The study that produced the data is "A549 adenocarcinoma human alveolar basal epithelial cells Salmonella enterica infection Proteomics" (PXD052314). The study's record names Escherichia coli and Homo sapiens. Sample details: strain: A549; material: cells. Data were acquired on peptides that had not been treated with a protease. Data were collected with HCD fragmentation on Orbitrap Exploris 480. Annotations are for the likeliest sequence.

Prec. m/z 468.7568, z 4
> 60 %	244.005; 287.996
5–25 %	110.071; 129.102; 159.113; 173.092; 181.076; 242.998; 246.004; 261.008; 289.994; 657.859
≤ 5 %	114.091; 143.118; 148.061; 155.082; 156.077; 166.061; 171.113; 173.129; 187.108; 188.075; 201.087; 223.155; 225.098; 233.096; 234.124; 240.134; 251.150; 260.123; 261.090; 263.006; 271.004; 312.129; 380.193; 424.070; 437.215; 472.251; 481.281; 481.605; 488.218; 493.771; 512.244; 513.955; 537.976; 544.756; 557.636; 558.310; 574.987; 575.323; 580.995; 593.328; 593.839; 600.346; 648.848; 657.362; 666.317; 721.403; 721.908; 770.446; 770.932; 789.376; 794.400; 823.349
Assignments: 156.08 [y1 +H], 472.25 [y4 +SKT], 600.35 [y5 +K], 770.45 [y7 +GL], 593.33 [y12 2+], 657.36 [y13 2+ +Q], 721.40 [y14 2+ +K], 481.28 [y14 3+], 770.93 [y15 2+ +V], 537.98 [y16 3+ +A], 581.00 [y17 3+ +E], 261.09 [b2 +ME], 648.85 [y13-NH3 2+], 233.10 [a2], 110.07 [immonium H]
Sequence: MEAVKQGSATVGLKSKTH
Est. probability: 0.90
Close rivals: nothing close
Chemical formula: C79H138N24O26S; Monoisotopic mass: 1870.9935 Da; Backbone bonds with an ion: 10 of 17; Source protein: Proteasome subunit alpha type-1 (PSMA1, P25786); Location: 26-43; Species: Homo sapiens; Observed mass: 1870.998 Da